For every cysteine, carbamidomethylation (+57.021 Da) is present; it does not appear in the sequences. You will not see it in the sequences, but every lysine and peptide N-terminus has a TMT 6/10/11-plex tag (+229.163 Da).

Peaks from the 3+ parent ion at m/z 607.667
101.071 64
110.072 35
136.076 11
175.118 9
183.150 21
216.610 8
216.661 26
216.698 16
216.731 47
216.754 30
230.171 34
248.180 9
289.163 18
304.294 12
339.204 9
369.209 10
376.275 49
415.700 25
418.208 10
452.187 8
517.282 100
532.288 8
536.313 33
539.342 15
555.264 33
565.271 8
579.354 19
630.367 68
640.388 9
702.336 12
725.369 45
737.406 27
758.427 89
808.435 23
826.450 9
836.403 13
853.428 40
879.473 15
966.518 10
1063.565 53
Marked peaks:
101.071	immonium Q
110.072	immonium H
175.118	y1
230.171	cleaved tag
289.163	y2
339.204	IQP internal
418.208	y3
517.282	b3
532.288	y9^2
555.264	y4
630.367	b4
725.369	y6
758.427	b5
836.403	y7-NH3
853.428	y7
966.518	y8
1063.565	y9
Top candidate: ASEIQPLQGIHENR [0.99]
Modified residues: only the fixed ones
Explained intensity: 59%
Bonds covered: 10 of 13
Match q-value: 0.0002
Protein match: Major facilitator superfamily domain-containing protein 6 (Mfsd6, A6INV8)
Position in protein: 720-733
Neutral mass: 1819.979 Da

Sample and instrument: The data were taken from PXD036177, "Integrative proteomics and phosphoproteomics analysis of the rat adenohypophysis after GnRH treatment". Sample from Rattus norvegicus. Cleavage enzyme: trypsin. The instrument was Q Exactive HF, and the fragmentation method was HCD.